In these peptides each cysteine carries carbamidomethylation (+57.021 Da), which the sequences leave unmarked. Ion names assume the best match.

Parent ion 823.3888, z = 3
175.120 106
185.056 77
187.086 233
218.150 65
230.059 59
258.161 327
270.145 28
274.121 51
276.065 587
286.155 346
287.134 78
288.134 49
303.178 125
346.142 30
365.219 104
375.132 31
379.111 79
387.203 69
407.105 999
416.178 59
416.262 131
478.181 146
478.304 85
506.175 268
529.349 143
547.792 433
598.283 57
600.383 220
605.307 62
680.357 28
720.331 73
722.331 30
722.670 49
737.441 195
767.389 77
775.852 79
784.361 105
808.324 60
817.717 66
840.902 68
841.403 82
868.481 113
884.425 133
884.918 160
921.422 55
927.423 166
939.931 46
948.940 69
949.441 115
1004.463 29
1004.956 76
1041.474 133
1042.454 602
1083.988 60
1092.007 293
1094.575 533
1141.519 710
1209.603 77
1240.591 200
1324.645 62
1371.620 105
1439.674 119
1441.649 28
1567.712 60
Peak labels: 175.120 (y1+), 258.161 (a2+), 286.155 (b2+), 287.134 (int TGQ), 288.134 (int WT), 303.178 (y2+), 387.203 (b3+), 416.178 (int TGQE), 416.262 (y3+), 529.349 (y4+), 547.792 (y9++), 600.383 (y5+), 605.307 (y10++), 720.331 (y12++), 737.441 (y6+), 775.852 (y13-NH3++), 784.361 (y13++), 817.717 (parent-NH3+++), 840.902 (y14++), 841.403 (y14++ isotope), 868.481 (y7+), 884.425 (y15++), 939.931 (y16-H2O++), 948.940 (y16++), 949.441 (y16++ isotope), 1004.463 (y17-NH3++), 1041.474 (y18++), 1092.007 (y19++), 1094.575 (y9+), 1209.603 (y10+), 1324.645 (y11+), 1567.712 (y13+)
Assignment: VWTGQESLQDDDPEMHALIQR (very strong)
PTMs: none
Monoisotopic mass: 2467.1438 Da
Mass error: +0.3 ppm
Explained intensity: 45%
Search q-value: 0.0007
Species: Nematostella vectensis
Measured neutral mass: 2467.145 Da
Peptide ends: one end was not made by the enzyme
Order taken from the database: V1-W2, G4-Q5, P13-E14

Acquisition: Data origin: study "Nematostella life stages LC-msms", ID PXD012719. Material from Nematostella vectensis was analysed. Proteolytic enzyme: trypsin. Note that the data were acquired on Q Exactive with HCD fragmentation.